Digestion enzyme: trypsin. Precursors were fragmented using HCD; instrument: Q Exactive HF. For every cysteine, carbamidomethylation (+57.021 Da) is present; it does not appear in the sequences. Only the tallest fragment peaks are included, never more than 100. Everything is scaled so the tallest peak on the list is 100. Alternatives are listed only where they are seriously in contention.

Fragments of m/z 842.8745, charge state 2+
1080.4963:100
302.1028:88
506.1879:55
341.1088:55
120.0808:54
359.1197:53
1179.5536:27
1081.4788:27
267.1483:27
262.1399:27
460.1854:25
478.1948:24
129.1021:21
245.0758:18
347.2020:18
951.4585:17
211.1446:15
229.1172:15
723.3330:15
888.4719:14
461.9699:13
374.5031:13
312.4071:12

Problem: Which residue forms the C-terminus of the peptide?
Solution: Residue: aspartate (D).

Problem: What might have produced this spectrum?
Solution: EDNFVEEVM(+15.99)SQVKD (confidence 0.99)

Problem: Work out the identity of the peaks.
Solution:
m/z 1080.4963: y9
m/z 506.1879: b4
m/z 341.1088: b3-H2O
m/z 120.0808: imm. F
m/z 359.1197: b3
m/z 1179.5536: y10
m/z 262.1399: y2
m/z 478.1948: a4
m/z 245.0758: b2
m/z 229.1172: VE internal
m/z 723.3330: y6

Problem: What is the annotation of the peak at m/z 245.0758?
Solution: What appears at m/z 245.0758 is b2, namely the first 2 residues (ED), charge 1+.